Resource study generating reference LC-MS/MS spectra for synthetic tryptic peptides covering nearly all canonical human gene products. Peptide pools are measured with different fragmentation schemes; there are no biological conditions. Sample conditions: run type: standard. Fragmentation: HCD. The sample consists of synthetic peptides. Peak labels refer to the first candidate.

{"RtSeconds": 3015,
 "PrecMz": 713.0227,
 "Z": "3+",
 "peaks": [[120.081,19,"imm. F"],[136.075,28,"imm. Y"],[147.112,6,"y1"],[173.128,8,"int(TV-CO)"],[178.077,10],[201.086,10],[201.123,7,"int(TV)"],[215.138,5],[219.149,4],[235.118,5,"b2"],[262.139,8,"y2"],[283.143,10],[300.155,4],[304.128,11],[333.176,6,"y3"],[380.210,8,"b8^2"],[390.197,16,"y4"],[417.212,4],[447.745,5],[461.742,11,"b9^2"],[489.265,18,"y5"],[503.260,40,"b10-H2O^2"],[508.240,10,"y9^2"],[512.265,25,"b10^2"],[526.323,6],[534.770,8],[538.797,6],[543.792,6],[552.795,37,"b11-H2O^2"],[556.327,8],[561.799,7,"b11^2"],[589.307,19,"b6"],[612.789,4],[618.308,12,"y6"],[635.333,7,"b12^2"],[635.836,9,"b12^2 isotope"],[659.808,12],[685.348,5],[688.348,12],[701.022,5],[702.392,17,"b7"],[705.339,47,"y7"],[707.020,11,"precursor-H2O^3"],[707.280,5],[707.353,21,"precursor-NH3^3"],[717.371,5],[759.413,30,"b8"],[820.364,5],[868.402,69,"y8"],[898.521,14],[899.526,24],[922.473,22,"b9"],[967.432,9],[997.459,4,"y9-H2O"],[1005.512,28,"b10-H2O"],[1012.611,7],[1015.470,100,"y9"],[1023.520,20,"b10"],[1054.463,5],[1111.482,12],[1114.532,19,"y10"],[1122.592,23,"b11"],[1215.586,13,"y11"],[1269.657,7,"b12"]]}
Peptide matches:
1) HPGSPILGYTVFYSEVGADK [99%]
Modified residues: none
Chemical formula: C99H145N23O30
Monoisotopic mass: 2136.0528 Da
Bond coverage: 15 of 19
Observed mass: 2136.046 Da